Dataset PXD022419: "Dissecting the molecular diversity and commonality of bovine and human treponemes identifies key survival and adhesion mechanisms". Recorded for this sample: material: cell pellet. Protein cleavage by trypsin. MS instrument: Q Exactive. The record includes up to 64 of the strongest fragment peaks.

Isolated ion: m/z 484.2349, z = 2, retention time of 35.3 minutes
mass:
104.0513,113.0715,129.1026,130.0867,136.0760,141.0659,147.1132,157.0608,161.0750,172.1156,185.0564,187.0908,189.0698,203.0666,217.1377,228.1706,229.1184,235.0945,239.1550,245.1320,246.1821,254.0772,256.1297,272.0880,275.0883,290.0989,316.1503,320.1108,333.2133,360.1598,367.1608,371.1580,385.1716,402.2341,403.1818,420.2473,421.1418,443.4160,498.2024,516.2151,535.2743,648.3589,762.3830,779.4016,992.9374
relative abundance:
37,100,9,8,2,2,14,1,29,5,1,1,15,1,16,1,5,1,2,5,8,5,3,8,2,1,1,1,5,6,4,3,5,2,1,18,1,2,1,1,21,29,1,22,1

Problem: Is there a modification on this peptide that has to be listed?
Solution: Modifications to report: none.

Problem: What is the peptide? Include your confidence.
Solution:
1. GMMLDSSVK - confident, 99%

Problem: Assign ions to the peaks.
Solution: 104.0513 (immonium M); 129.1026 (y1-H2O); 130.0867 (y1-NH3); 147.1132 (y1); 161.0750 (a2); 185.0564 (int(DS-H2O)); 189.0698 (b2); 203.0666 (int(DS)); 217.1377 (int(ML-CO)); 228.1706 (y2-H2O); 229.1184 (int(LD)); 245.1320 (int(ML)); 246.1821 (y2); 272.0880 (int(DSS-H2O)); 290.0989 (int(DSS)); 316.1503 (int(LDS)); 320.1108 (b3); 333.2133 (y3); 360.1598 (int(MLD)); 402.2341 (y4-H2O); 403.1818 (int(LDSS)); 420.2473 (y4); 535.2743 (y5); 648.3589 (y6); 779.4016 (y7)

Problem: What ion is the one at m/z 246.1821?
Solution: m/z 246.1821 is labelled y2, which refers to the last 2 residues (VK), charge 1+.

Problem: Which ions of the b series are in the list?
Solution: b2 and b3.